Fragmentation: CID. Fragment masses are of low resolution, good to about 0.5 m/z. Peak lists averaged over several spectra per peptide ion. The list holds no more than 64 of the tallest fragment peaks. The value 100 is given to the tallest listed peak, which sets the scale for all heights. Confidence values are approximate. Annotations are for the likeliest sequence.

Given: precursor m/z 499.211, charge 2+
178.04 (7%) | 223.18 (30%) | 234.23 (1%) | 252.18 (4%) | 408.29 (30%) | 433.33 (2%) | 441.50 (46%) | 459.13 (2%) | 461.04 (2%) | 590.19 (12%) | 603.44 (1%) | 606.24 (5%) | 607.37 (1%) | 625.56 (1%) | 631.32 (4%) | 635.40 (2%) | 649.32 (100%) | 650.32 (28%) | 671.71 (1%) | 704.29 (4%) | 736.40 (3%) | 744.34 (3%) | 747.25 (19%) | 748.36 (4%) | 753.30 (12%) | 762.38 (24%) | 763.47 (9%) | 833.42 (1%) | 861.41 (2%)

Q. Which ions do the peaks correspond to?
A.
ion	m/z
y3	408.29
y6	747.25
b5	590.19
b6	704.29
y6-H3PO4	649.32
y7-H3PO4	762.38
b6-H3PO4	606.24
b7-H3PO4	753.30
a2	223.18
b6-H3PO4 isotope	607.37
y6-H3PO4 isotope	650.32
y6 isotope	748.36
y7-H3PO4 isotope	763.47

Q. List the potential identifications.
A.
#1 HIGS(+79.97)DNFK, probability 99%

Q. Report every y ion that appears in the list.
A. y3 and y6.

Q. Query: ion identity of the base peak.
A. mz=649.32; ion=y6-H3PO4; description=the last 6 residues (GSDNFK), charge 1+ after loss of phosphoric acid

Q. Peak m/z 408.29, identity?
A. The signal at m/z 408.29 corresponds to y3, namely the last 3 residues (NFK), charge 1+.